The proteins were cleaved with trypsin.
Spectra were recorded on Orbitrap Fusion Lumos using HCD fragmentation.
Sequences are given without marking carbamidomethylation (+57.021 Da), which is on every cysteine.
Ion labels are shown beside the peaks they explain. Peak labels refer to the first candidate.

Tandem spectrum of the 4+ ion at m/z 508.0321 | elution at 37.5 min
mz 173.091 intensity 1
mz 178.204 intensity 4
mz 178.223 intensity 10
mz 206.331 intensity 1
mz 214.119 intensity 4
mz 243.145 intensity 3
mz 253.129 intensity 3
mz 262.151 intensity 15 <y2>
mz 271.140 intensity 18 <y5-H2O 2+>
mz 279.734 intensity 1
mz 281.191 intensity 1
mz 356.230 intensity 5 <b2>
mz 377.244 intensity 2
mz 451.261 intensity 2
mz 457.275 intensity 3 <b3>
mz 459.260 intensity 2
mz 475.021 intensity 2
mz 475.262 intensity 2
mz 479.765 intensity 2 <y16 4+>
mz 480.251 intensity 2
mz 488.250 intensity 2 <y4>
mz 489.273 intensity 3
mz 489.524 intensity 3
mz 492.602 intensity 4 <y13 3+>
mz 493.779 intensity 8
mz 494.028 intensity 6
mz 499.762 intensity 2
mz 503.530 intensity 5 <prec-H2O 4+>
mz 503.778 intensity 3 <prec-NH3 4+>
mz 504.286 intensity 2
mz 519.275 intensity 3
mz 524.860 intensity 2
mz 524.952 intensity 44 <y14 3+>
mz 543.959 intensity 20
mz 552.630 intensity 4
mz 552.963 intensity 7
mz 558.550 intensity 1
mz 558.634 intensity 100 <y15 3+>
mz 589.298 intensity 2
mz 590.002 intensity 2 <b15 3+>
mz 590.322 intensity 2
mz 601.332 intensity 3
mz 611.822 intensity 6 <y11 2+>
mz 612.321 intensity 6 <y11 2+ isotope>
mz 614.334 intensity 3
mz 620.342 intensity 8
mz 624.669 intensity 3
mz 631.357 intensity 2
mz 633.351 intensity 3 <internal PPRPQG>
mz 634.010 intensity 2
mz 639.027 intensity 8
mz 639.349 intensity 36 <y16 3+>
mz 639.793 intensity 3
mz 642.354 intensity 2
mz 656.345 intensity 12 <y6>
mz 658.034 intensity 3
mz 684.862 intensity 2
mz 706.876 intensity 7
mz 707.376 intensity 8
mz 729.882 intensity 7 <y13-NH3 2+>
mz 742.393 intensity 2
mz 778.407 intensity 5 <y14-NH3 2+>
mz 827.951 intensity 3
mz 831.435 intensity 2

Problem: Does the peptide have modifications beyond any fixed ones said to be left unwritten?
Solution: Yes, the following: a diglycine remnant of ubiquitin on K2.

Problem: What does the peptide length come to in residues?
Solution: 17 residues in total.

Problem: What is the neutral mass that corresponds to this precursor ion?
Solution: The calculation (m/z − 1.00728) × 4 returns 2028.099 Da.

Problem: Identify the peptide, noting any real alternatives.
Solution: LK[+114.0429]TPPRPQGQRPAPESR, confident, 98%